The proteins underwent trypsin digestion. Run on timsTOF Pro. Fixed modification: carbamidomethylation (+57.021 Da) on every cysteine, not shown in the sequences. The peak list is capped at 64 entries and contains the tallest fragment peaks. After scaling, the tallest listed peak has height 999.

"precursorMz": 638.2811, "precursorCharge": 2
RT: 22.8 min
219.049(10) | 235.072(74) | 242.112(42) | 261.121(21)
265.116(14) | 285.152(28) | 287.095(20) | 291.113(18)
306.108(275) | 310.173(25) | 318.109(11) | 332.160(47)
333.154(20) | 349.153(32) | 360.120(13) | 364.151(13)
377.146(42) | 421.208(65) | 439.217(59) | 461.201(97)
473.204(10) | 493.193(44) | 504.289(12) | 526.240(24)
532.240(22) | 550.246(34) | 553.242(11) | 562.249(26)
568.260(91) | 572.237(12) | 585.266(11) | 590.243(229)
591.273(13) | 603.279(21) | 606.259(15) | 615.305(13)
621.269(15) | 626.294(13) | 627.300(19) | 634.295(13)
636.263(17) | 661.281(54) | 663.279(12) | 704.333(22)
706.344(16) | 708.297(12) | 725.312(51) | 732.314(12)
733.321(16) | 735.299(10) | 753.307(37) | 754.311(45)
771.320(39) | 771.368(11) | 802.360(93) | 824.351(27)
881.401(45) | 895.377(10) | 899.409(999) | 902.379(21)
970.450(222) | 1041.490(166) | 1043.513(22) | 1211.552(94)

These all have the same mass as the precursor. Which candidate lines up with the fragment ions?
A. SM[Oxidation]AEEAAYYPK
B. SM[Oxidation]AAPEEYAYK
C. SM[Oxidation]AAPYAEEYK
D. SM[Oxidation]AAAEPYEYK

It's C: SM[Oxidation]AAPYAEEYK.

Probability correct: 0.99
Peak identities: 899.409 is y7 | 306.108 is b3 | 590.243 is int(PYAEE) | 970.450 is y8 | 1041.490 is y9 | 461.201 is int(PYAE) | 802.360 is y6 | 568.260 is y4 | 235.072 is b2 | 421.208 is y3-H2O | 439.217 is y3 | 332.160 is int(APY) | 881.401 is y7-H2O | 493.193 is int(YAEE) | 242.112 is b3-CH4SO | 377.146 is b4 | 753.307 is int(PYAEEY) | 550.246 is y4-H2O | 349.153 is a4 | 310.173 is y2 | 261.121 is int(PY) | 902.379 is b9-CH4SO | 364.151 is int(YAE) | 708.297 is b7